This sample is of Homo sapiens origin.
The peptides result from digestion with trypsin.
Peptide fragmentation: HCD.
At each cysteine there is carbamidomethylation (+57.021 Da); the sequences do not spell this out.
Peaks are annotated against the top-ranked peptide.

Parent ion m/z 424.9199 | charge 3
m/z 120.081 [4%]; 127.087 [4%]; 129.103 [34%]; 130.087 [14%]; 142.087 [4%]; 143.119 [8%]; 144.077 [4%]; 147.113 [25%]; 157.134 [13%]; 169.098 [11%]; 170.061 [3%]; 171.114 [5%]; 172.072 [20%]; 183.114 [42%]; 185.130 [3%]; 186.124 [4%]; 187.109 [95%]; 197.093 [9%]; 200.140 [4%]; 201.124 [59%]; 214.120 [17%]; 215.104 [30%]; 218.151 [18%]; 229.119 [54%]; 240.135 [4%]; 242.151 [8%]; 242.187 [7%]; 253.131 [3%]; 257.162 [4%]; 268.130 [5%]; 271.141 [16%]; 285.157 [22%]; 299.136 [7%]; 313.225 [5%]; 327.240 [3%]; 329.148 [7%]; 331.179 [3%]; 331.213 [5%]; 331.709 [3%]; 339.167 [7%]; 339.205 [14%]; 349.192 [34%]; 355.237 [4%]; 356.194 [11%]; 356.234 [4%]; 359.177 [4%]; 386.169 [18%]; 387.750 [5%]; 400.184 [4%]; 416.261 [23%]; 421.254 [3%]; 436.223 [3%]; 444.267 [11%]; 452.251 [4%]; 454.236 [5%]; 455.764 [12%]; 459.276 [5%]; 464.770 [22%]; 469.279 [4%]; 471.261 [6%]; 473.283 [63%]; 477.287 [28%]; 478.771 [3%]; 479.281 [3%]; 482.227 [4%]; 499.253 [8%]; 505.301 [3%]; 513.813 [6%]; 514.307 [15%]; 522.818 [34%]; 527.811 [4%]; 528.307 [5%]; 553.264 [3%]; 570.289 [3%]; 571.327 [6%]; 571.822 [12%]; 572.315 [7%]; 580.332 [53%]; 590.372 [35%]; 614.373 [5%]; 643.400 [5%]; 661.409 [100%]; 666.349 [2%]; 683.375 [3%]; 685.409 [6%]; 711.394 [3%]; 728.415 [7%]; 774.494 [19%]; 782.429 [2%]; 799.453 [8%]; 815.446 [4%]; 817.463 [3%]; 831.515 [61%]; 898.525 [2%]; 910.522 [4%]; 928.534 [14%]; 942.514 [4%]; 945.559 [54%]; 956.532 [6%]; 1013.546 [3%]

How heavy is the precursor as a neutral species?
Multiplying (m/z − 1.00728) by 3 gives a neutral mass of 1271.738 Da.

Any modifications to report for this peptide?
No reportable modification.

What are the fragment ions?
147.113 -> y1, 218.151 -> y2, 349.192 -> y3, 477.287 -> y4, 590.372 -> y5, 661.409 -> y6, 774.494 -> y7, 387.750 -> y7^2+, 831.515 -> y8, 416.261 -> y8^2+, 945.559 -> y9, 473.283 -> y9^2+, 522.818 -> y10^2+, 580.332 -> y11^2+, 229.119 -> b2, 499.253 -> b5, 683.375 -> b7, 528.307 -> b10^2+, 129.103 -> y1-18, 130.087 -> y1-17, 200.140 -> y2-18, 331.179 -> y3-18, 459.276 -> y4-18, 928.534 -> y9-17, 464.770 -> y9-17^2+, 514.307 -> y10-17^2+, 571.327 -> y11-18^2+, 571.822 -> y11-17^2+, 482.227 -> b5-17, 666.349 -> b7-17, 201.124 -> a2, 471.261 -> a5, 143.119 -> internal GL-28, 144.077 -> internal NG-28, 157.134 -> internal LA-28, 171.114 -> internal GL, 172.072 -> internal NG, 185.130 -> internal LA, 186.124 -> internal VN-28, 187.109 -> internal DV-28, 214.120 -> internal VN, 215.104 -> internal DV, 242.151 -> internal GLA, 242.187 -> internal LK, 271.141 -> internal VNG, 285.157 -> internal NGL, 313.225 -> internal ALK, 329.148 -> internal DVN, 355.237 -> internal GLAL, 356.194 -> internal NGLA, 386.169 -> internal DVNG, 444.267 -> internal ALKM

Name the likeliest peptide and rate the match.
LDVNGLALKMAK [99%]

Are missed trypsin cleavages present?
1 altogether: after K9.

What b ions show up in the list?
b2, b5, b7 and b10.

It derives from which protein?
Probable methyltransferase-like protein 25 (METTL25, Q8N6Q8), residues 233 to 244.

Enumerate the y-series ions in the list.
y1, y2, y3, y4, y5, y6, y7, y8, y9, y10 and y11.